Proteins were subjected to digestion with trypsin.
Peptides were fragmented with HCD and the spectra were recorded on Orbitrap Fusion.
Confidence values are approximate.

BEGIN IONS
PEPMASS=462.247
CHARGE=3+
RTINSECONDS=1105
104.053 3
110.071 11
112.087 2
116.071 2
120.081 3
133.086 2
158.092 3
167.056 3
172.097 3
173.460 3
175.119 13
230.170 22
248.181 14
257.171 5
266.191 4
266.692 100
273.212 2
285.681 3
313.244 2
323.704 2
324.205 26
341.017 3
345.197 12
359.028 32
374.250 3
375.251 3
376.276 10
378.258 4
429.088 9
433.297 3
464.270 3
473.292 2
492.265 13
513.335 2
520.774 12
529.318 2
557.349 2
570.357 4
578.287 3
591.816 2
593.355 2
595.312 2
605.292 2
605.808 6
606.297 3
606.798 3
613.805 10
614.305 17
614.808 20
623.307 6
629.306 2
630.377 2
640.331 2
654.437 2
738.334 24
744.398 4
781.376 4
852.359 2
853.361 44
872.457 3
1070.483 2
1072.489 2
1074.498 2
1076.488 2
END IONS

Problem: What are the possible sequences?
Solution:
1. (tmt)-DFMDDK(tmt)R	confident

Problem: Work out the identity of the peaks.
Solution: 175.119 y1, 266.692 y2 2+, 324.205 y3 2+, 520.774 y6 2+, 345.197 b1, 492.265 b2, 623.307 b3, 738.334 b4, 853.361 b5, 605.808 b6 2+, 158.092 y1-NH3, 630.377 y3-NH3, 605.292 b3-H2O, 464.270 a2, 595.312 a3, 473.292 int(DK(tmt)), 104.053 M immonium, 112.087 R-NH3 immonium, 120.081 F immonium, 230.170 cleaved tag

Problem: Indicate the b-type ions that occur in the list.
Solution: b1, b2, b3, b4, b5 and b6.

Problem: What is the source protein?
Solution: Histone deacetylase 11 (HDAC11, Q96DB2), residues 191 to 197.

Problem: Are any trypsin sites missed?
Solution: 1 missed: after K6.